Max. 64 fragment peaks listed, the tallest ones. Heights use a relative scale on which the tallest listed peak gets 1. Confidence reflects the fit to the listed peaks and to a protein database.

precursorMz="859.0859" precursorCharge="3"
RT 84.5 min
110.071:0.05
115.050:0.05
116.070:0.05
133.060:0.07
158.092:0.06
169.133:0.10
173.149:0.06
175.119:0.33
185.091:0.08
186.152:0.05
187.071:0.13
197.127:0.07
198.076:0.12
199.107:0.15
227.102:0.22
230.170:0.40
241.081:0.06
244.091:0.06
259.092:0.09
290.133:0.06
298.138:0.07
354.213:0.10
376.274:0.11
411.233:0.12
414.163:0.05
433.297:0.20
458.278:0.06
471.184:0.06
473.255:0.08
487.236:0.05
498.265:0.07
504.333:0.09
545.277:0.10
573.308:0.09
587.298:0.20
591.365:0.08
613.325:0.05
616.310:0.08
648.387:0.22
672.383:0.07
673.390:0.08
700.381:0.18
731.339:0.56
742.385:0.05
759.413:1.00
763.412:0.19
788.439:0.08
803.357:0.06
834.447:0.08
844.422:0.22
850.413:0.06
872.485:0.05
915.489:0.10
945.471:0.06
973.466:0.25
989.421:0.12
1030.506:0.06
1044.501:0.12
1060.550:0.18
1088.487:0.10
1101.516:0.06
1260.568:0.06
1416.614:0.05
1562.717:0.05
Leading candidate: [+229.1629]-GQ[+0.9840]EADLEAGGEEVPEAN[+0.9840]GSAGK[+229.1629]
Assignment confidence: probable
Modifications: a TMT 6/10/11-plex tag on the N-terminus, deamidation on Q2, deamidation on N17 and a TMT 6/10/11-plex tag on K22; Molecular formula: C101[13C]8H173N25[15N]2O44; Monoisotopic mass: 2574.2339 Da; Mass error: +0.8 ppm; Backbone bonds with an ion: 15 of 21; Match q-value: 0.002; Residues whose order the peaks leave open: G1-E3, G10-V13, P14-E15
Peak labels:
376.27	y1
433.30	y2
504.33	y3
591.37	y4
648.39	y5
763.41	y6
834.45	y7
1060.55	y9
545.28	b3
616.31	b4
731.34	b5
844.42	b6
973.47	b7
1044.50	b8
1101.52	b9
945.47	a7
244.09	internal GGE
298.14	internal PEA
230.17	tag ion

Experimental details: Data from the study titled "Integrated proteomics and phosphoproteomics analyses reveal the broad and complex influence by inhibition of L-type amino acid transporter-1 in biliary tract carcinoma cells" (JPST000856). Organism of origin: Homo sapiens. Proteins were cut into peptides with trypsin. Instrument used: Q Exactive.